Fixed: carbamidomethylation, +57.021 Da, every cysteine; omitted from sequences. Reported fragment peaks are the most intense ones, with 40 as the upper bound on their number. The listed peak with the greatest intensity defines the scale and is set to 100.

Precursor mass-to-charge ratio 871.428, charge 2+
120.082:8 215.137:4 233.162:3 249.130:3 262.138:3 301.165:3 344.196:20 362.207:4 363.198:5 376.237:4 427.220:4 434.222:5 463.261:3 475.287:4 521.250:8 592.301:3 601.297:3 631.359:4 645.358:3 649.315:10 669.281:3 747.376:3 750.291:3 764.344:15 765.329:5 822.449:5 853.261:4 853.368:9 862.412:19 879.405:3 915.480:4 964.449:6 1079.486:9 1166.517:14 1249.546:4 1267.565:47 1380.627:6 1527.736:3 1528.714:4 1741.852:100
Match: LTFITSDTVDGASATDK (99%)
Modified residues: none
Formula: C74H120N18O30
Theoretical neutral mass: 1740.8418 Da
Intensity explained: 80%
Cleavages seen: 12 of 16
Measured neutral mass: 1740.841 Da
Order taken from the database: L1-T2, T8-V9, A14-T15, D16-K17
Marked peaks: {"120.082": "F immonium", "215.137": "b2", "262.138": "y2", "344.196": "b3-H2O", "362.207": "b3", "434.222": "y4", "475.287": "b4", "521.250": "y5", "592.301": "y6", "645.358": "b6-H2O", "649.315": "y7", "764.344": "y8", "862.412": "prec-H2O²⁺", "964.449": "y10", "1079.486": "y11", "1166.517": "y12", "1249.546": "y13-H2O", "1267.565": "y13", "1380.627": "y14", "1527.736": "y15", "1741.852": "prec"}

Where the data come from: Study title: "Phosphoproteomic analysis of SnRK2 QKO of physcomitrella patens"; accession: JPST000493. Conditions of this sample: organism: Physcomitrella patens. The protein sample was treated with trypsin for digestion. Mass spectrometer: TripleTOF 5600.